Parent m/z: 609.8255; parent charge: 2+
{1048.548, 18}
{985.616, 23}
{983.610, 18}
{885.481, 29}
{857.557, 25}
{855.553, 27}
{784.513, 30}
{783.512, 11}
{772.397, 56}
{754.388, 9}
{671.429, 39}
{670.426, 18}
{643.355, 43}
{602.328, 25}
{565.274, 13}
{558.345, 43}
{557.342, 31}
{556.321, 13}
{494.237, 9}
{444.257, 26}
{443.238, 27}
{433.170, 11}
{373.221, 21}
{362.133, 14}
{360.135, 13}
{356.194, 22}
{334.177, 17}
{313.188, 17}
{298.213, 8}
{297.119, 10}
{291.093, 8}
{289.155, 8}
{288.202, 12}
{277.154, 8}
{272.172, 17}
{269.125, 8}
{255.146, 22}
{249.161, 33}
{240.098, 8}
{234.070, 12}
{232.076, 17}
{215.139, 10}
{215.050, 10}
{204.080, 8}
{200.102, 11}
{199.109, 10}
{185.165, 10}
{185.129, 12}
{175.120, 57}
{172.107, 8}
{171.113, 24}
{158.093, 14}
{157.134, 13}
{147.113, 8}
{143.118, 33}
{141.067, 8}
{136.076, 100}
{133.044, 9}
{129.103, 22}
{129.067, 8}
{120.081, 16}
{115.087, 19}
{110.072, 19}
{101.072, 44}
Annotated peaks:
175.120 → y1 +R
272.172 → y2 +P
443.238 → y4 +GN
556.321 → y5 +I
643.355 → y6 +S
772.397 → y7 +E
885.481 → y8 +L
1048.548 → y9 +Y
171.113 → b2 +AV
334.177 → b3 +Y
158.093 → y1-NH3
255.146 → y2-NH3
754.388 → y7-H2O
143.118 → a2
269.125 → int(GNP)
136.076 → Imm-Y
Candidate: AVYLESIGNPR (prob. 0.99)
PTMs: none
Error: -3.3 ppm
Bond coverage: 8 of 10
Protein's organism: Neurospora crassa
Order not shown by the fragments: A1-V2, G8-N9

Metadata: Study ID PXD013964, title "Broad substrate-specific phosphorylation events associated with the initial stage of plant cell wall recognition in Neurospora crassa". The sample was prepared from Neurospora crassa. Recorded for this sample: strain: FGSC 2489; genotype: wild type; medium: Vogel's salts, pre-grown on 2% sucrose; treatment: cellobiose; dose: 0.5%; time: 2 minute. The enzyme used for digestion was trypsin. Acquisition instrument: Q Exactive.